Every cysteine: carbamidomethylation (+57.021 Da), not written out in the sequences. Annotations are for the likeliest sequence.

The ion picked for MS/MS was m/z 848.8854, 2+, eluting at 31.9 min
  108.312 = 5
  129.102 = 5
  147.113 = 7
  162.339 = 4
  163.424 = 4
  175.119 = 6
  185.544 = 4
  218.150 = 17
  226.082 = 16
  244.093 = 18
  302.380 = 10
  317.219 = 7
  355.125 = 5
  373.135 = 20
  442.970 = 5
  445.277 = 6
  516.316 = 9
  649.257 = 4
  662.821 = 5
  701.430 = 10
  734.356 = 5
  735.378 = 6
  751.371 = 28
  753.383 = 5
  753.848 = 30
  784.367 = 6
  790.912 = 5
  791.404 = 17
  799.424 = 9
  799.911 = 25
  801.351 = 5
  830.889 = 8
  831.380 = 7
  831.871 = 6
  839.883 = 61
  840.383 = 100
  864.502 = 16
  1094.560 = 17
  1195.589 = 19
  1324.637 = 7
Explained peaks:
p-18^2 M+1	840.383
p-18^2	839.883
b3	373.135
y11	1195.589
b2	244.093
y2	218.150
y8	864.502
b2-18	226.082
y7	701.430
y5	516.316
y12	1324.637
y1	147.113
y3	317.219
y14^2	784.367
y4	445.277
y12^2	662.821
y1-18	129.102
b3-18	355.125
Call: (+42.01)-SNEETDDYGKAQVAK
Estimated confidence: 99%
Other contenders: nothing close
Monoisotopic mass: 1695.7588 Da
Precursor error: -1.5 ppm
Cleavages seen: 11 of 14
Protein: Cyclin-dependent kinase 12 (CDK12, Q9NYV4)
Species: Homo sapiens

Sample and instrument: The sample was prepared from Homo sapiens. Digested with trypsin. Precursors were fragmented using HCD.